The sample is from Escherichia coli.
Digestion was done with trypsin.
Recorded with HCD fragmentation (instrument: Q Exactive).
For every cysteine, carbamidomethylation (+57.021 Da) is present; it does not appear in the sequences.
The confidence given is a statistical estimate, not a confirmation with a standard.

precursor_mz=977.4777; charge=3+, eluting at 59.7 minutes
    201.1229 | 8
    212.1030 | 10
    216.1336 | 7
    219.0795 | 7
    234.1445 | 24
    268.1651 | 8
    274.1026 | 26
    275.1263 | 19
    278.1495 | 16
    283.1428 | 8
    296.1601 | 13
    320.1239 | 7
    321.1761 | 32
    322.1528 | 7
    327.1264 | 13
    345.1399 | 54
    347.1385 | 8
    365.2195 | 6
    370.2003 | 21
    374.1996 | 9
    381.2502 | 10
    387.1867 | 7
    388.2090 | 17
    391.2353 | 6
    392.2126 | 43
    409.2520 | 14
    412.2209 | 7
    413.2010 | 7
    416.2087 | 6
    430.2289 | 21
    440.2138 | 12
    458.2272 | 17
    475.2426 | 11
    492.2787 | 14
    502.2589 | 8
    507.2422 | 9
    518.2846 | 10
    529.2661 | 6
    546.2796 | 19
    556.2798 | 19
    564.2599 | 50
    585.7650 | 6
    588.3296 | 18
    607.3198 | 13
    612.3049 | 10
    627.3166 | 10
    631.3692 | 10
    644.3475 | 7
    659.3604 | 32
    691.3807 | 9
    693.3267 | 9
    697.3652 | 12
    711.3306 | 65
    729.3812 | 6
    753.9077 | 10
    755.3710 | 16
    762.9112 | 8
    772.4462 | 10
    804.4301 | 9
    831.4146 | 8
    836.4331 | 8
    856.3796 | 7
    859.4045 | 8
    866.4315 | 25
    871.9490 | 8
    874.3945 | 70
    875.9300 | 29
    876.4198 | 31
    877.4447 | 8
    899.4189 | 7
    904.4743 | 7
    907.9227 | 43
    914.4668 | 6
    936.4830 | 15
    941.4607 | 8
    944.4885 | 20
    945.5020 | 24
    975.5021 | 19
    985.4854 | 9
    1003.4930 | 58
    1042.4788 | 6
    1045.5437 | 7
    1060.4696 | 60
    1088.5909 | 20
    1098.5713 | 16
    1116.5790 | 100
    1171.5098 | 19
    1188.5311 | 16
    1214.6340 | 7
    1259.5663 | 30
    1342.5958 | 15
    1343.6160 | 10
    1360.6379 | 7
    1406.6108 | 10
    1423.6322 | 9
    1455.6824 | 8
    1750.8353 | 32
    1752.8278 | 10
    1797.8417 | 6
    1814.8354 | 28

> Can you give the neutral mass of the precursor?
2929.411 Da, where the mass equals 3 times (m/z − 1.00728).

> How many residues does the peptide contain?
27 amino acid residues.

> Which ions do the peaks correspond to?
234.1445: y2, 321.1761: y3, 392.2126: y4, 507.2422: y5, 564.2599: y6, 711.3306: y7, 874.3945: y8, 1060.4696: y9, 1188.5311: y10, 1259.5663: y11, 1406.6108: y12, 859.4045: y15^2+, 1814.8354: y16, 907.9227: y16^2+, 345.1399: b4, 458.2272: b5, 529.2661: b6, 729.3812: b8, 866.4315: b9, 1003.4930: b10, 502.2589: b10^2+, 1116.5790: b11, 607.3198: b12^2+, 762.9112: b15^2+, 836.4331: b16^2+, 871.9490: b17^2+, 216.1336: y2-H2O, 374.1996: y4-H2O, 693.3267: y7-H2O, 856.3796: y8-H2O, 1171.5098: y10-NH3, 585.7650: y10-H2O^2+, 1455.6824: y13-CH4SO, 1750.8353: y16-CH4SO, 875.9300: y16-CH4SO^2+, 899.4189: y16-NH3^2+, 212.1030: b3-H2O, 327.1264: b4-H2O, 440.2138: b5-H2O, 612.3049: b7-H2O, 985.4854: b10-H2O, 1098.5713: b11-H2O, 697.3652: b14-H2O^2+, 753.9077: b15-H2O^2+, 430.2289: a5, 975.5021: a10, 1088.5909: a11, 201.1229: internal TV, 219.0795: internal M[+15.9949]A, 274.1026: internal TGD, 275.1263: internal HH, 278.1495: internal PPT-H2O, 296.1601: internal PPT, 320.1239: internal FGD, 347.1385: internal M[+15.9949]AQ, 387.1867: internal TGDI, 388.2090: internal HHL, 475.2426: internal TVHH, 556.2798: internal PPTLM[+15.9949], 627.3166: internal PPTLM[+15.9949]A

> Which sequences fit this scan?
ATGDIATVHHLPPTLM[+15.9949]AQWYFGDASSK - 99%